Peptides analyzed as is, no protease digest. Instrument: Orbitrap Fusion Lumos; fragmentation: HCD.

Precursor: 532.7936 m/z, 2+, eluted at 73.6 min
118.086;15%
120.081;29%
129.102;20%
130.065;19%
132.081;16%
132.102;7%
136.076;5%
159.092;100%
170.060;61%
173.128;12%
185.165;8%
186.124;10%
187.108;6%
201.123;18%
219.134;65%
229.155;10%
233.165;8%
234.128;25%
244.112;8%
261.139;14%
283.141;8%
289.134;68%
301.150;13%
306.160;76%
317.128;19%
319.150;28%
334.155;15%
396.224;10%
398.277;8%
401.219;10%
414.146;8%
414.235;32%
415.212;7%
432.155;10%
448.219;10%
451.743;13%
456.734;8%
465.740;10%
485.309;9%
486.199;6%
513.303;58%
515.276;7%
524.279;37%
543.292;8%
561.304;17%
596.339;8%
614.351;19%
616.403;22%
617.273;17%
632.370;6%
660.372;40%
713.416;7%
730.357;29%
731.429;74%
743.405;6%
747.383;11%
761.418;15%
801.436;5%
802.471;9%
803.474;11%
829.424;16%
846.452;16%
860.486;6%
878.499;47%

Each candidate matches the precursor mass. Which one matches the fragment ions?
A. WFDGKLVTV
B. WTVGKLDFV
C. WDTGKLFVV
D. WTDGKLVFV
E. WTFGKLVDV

Candidate A. How many b and y ions does each candidate match? 8 for A, 2 for B, 2 for C, 2 for D and 2 for E.

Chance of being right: 99%
Fragment assignments:
118.086 → y1
219.134 → y2
616.403 → y6
731.429 → y7
878.499 → y8
334.155 → b2
747.383 → b6
846.452 → b7
201.123 → y2-H2O
713.416 → y7-H2O
860.486 → y8-H2O
617.273 → b5-NH3
730.357 → b6-NH3
829.424 → b7-NH3
415.212 → b7-NH3(2+)
465.740 → b8-NH3(2+)
306.160 → a2
524.279 → precursor-NH3(2+)
186.124 → int(GK)
301.150 → int(DGK)
398.277 → int(GKLV)
414.235 → int(DGKL)
448.219 → int(FDGK)
120.081 → F immonium
159.092 → W immonium